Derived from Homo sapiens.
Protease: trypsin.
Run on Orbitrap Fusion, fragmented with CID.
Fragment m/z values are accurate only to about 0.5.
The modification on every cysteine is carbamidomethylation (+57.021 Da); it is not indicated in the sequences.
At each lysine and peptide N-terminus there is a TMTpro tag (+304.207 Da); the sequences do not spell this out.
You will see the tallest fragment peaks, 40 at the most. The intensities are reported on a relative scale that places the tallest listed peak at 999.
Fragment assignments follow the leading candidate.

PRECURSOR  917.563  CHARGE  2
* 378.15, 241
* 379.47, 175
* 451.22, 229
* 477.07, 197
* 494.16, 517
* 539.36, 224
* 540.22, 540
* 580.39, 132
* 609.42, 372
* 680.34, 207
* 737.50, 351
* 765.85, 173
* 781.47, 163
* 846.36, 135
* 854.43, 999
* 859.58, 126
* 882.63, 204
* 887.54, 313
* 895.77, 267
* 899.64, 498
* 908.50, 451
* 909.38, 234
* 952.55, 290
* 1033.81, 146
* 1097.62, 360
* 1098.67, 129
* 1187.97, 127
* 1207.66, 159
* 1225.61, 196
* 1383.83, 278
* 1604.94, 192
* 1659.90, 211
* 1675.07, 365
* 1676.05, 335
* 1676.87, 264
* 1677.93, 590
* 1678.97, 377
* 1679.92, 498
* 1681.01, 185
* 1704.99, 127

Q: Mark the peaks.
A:
- y1, 451.22
- y3, 609.42
- y4, 680.34
- y5, 781.47
- y6, 882.63
- y8, 1097.62
- b1, 737.50
- b3, 952.55
- b6, 1225.61
- b8, 1383.83
- b6-H2O, 1207.66
- prec-H2O^2+, 908.50
- y8 isotope, 1098.67

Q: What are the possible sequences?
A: KTNTTASAK 99%

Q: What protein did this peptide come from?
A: Treacle protein (TCOF1, Q13428), residues 647 to 655.

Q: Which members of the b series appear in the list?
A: b1, b3, b6 and b8.